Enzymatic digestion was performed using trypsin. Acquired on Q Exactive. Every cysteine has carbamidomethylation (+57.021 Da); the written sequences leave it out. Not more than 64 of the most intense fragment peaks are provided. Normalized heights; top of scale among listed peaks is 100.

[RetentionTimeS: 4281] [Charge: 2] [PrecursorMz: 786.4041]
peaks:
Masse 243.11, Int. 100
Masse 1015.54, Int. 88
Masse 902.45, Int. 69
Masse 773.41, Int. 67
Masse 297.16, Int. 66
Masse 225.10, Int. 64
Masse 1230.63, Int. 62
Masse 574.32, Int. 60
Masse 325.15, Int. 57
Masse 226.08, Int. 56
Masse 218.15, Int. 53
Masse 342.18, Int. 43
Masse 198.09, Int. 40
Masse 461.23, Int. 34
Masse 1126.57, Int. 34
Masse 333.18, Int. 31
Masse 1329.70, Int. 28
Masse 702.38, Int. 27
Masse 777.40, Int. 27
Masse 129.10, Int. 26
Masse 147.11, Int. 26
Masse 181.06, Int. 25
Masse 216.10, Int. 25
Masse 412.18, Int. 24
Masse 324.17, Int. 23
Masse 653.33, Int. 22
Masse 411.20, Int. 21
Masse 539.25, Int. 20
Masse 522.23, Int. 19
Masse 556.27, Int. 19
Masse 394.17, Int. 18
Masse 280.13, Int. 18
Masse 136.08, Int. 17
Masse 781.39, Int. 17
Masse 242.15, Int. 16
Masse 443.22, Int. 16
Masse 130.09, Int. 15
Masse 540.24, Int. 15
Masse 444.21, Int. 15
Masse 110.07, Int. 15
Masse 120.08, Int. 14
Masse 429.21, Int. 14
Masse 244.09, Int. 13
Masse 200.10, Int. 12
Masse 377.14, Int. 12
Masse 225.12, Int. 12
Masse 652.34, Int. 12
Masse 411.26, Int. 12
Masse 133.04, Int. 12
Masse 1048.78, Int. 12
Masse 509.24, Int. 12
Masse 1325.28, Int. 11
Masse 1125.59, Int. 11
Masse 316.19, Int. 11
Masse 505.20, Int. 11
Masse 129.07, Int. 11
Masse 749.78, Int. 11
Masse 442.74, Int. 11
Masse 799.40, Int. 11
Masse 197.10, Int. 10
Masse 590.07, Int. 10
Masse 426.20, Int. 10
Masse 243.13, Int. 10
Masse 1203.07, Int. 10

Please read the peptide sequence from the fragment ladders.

Precursor record: m/z 786.4041 | charge 2+ | neutral mass 1570.794 Da.

y ladder from the C-terminus, baseline water + proton = 19.018:
y1 147.11: +128.09 = K
y2 218.15: +71.04 = A
y3 333.18: +115.03 = D
y4 461.23: +128.05 = Q
y5 574.32: +113.09 = L/I
y6 702.38: +128.06 = Q
y7 773.41: +71.03 = A
y8 902.45: +129.04 = E
y9 1015.54: +113.09 = L/I
y11 1230.63: +215.09 = a gap consistent with N + T, or Q + S
y12 1329.70: +99.07 = V
Delta (MH+ - last y): 242.10 = a gap consistent with N + Q

b series, N-terminal residue first, counted from a proton (1.007):
b2 243.11: +242.10 = a gap consistent with N + Q
b3 342.18: +99.07 = V
b4 429.21: +87.03 = S

Across the two ladders, b 429.21 to the complement of y 1015.54: 128.06 = Q

Together the steps give [242.10 Da]VSQLEAQLQDAK, with each open stretch written as its mass. L stands for leucine or isoleucine, which have the same mass.

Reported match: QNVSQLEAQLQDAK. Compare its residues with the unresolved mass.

The gap of 242.10 is QN, calculated 242.102.
Whole peptide: calculated 1570.795 Da, measured 1570.794.

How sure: very high, 99%
Assigned peaks:
129.10: y1-H2O
130.09: y1-NH3
147.11: y1
198.09: SQ-H2O internal
200.10: AQ internal
216.10: SQ internal
218.15: y2
225.10: b2-H2O
225.12: LE-H2O internal
226.08: b2-NH3
242.15: QL internal
243.11: b2
243.13: LE internal
244.09: QD internal
324.17: b3-H2O
325.15: b3-NH3
333.18: y3
342.18: b3
411.20: b4-H2O
412.18: b4-NH3
429.21: b4
443.22: y4-H2O
444.21: y4-NH3
461.23: y4
539.25: b5-H2O
540.24: b5-NH3
574.32: y5
652.34: b6-H2O
653.33: b6-NH3
702.38: y6
773.41: y7
777.40: parent-H2O++
781.39: b7-H2O
902.45: y8
1015.54: y9
1125.59: y10-H2O
1126.57: y10-NH3
1230.63: y11
1329.70: y12